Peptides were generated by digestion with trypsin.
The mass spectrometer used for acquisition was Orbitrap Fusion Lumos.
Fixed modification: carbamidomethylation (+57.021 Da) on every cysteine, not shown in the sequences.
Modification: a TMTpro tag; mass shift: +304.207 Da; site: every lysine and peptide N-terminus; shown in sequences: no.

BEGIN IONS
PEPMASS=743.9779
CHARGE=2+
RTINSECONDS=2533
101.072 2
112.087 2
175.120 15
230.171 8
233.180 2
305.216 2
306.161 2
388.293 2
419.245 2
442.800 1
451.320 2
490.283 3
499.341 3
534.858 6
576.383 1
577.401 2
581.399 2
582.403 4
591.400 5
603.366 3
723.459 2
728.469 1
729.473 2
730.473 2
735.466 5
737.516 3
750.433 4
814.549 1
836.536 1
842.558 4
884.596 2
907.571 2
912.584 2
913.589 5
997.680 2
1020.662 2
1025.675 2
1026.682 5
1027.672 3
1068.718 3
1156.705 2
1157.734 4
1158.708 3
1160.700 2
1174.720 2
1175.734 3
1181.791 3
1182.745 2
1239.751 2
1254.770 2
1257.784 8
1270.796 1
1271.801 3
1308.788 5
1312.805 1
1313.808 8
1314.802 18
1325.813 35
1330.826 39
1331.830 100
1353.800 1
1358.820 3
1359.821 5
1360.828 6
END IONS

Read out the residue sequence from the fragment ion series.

Neutral precursor mass: 1485.941 Da, from m/z 743.9779 at charge 2+.

y ions: C-terminus first, starting mass water plus a proton (19.018):
y1 175.120: +156.102 = R
y2 306.161: +131.041 = M
y3 419.245: +113.084 = L/I
y4 490.283: +71.038 = A
y5 603.366: +113.083 = L/I
y6 750.433: +147.067 = F
MH+ exceeds the last y ion by 736.52, corresponding to K(+304.21) with the terminal +304.21

In the b series, reading runs from the N-terminus and begins at a proton (1.007):
b1 737.516: +736.509 = K(+304.21) with the terminal +304.21
b2 884.596: +147.080 = F
b3 997.680: +113.084 = L/I
b4 1068.718: +71.038 = A
b5 1181.791: +113.073 = L/I
Taking water and the last b ion from MH+ leaves 287.15 = tentatively M + R, or T + W, order unknown

Record: peptide KFLALMR, matched; mass 1485.935 Da, calculated. The masses do not tell L from I, so that choice is not read from the ladders.

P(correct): 0.99
Matched peaks: 112.087 [imm. R-NH3] | 175.120 [y1] | 305.216 [cleaved tag] | 306.161 [y2] | 419.245 [y3] | 490.283 [y4] | 534.858 [b4++] | 582.403 [b5-H2O++] | 591.400 [b5++] | 603.366 [y5] | 735.466 [precursor-NH3++] | 737.516 [b1] | 750.433 [y6] | 884.596 [b2] | 997.680 [b3] | 1068.718 [b4] | 1181.791 [b5]